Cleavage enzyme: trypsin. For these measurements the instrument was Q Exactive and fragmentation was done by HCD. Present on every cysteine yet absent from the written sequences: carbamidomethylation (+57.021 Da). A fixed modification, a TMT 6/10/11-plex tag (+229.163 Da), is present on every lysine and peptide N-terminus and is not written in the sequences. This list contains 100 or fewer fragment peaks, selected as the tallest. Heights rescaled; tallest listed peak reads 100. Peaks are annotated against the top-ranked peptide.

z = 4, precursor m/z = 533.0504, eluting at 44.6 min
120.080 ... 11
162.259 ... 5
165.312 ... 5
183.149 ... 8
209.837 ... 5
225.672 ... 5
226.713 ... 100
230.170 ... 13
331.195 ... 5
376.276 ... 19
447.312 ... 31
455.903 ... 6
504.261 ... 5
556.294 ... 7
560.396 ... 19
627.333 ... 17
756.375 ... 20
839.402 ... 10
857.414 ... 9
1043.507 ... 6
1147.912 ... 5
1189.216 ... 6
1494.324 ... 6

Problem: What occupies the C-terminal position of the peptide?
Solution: K, that is, lysine.

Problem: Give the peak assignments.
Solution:
- 230.170: whole tag
- 376.276: y1
- 447.312: y2
- 556.294: b2
- 560.396: y3
- 627.333: b3
- 756.375: b4
- 839.402: b5-H2O
- 857.414: b5
- 1043.507: b7

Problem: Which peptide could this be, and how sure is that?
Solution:
- YYAETVSALNEVLAK [99%]